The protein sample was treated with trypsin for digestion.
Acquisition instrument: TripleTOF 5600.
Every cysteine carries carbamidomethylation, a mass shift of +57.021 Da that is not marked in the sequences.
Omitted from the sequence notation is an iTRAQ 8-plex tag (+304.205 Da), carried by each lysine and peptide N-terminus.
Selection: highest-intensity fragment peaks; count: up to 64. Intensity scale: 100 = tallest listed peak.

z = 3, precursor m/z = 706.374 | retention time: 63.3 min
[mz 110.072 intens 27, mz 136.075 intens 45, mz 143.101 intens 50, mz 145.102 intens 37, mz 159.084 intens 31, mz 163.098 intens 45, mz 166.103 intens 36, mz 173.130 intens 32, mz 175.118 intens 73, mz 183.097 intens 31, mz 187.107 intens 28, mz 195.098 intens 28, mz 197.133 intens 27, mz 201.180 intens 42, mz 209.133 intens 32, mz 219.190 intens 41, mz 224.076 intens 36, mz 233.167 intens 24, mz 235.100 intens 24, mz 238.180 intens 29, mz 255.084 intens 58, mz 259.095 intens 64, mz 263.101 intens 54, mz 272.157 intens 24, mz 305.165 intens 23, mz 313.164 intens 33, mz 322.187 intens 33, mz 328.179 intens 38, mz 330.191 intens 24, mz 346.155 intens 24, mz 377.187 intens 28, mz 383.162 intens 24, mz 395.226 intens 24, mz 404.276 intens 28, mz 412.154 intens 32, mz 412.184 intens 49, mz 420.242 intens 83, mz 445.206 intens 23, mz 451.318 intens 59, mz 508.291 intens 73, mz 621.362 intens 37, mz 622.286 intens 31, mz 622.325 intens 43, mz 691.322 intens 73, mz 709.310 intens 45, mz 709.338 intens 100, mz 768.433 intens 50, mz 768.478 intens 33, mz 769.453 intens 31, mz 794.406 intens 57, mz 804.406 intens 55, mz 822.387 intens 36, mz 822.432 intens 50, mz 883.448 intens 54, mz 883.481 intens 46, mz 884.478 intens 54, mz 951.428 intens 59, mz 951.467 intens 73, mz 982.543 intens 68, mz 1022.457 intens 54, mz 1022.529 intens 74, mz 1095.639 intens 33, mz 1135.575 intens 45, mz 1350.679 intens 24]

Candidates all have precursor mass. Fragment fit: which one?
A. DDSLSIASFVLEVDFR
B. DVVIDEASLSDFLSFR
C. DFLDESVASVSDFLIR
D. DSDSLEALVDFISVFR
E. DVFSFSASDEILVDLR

DSDSLEALVDFISVFR (D).

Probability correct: 99%
Fragment assignments: 709.338 b4, 420.242 b1, 691.322 b4-H2O, 508.291 y4, 175.118 y1, 951.467 b6, 982.543 y8, 804.406 b5-H2O, 768.433 y6, 822.432 b5, 883.481 y7, 1135.575 b8, 621.362 y5, 1095.639 y9, 322.187 y2, 622.286 b3, 305.165 y2-NH3